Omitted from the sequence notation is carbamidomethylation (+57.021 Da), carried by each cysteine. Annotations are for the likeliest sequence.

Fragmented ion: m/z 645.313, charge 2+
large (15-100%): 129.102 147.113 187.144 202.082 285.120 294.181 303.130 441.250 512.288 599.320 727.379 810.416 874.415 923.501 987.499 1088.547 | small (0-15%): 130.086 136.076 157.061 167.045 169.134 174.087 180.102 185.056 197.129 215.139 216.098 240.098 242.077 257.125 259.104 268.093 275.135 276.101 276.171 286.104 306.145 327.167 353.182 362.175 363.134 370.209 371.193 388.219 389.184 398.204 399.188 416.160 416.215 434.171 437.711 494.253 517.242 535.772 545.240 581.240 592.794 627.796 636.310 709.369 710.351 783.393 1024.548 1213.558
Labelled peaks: 129.102 -> y1-H2O; 130.086 -> y1-NH3; 147.113 -> y1; 174.087 -> a2; 185.056 -> b2-NH3; 187.144 -> internal-TI-CO; 197.129 -> internal-TI-H2O; 202.082 -> b2; 215.139 -> internal-TI; 216.098 -> internal-NT; 275.135 -> a3; 276.101 -> internal-M(+15.99)Q; 276.171 -> y2-H2O; 285.120 -> b3-H2O; 286.104 -> b3-NH3; 294.181 -> y2; 303.130 -> b3; 306.145 -> internal-SAF; 362.175 -> internal-TIM(+15.99); 363.134 -> internal-M(+15.99)QS; 388.219 -> a4; 389.184 -> internal-IM(+15.99)Q; 398.204 -> b4-H2O; 399.188 -> b4-NH3; 416.215 -> b4; 434.171 -> internal-M(+15.99)QSA; 437.711 -> y7++; 441.250 -> y3; 494.253 -> y8++; 512.288 -> y4; 535.772 -> y9-H2O++; 545.240 -> b5-H2O; 592.794 -> y10-H2O++; 599.320 -> y5; 636.310 -> p-H2O++; 709.369 -> y6-H2O; 710.351 -> y6-NH3; 727.379 -> y6; 810.416 -> y7-CH4SO; 874.415 -> y7; 923.501 -> y8-CH4SO; 987.499 -> y8; 1024.548 -> y9-CH4SO; 1088.547 -> y9
Top candidate: SNTIM(+15.99)QSAFFK (confident)
Elemental formula: C57H88N14O18S
Monoisotopic mass: 1288.6122 Da
Share of listed intensity explained: 86%
Bond coverage: 9 of 10
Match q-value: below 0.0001
Residues whose order the peaks leave open: S1-N2

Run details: Species listed for the study: Sulfurospirillum multivorans and Sulfurospirillum cavolei NBRC 109482. Experimental condition: material: cells; extract: crude extract, short SDS gel cleanup. The proteins had been digested by trypsin. Spectra were acquired by HCD fragmentation; the instrument was Orbitrap Fusion.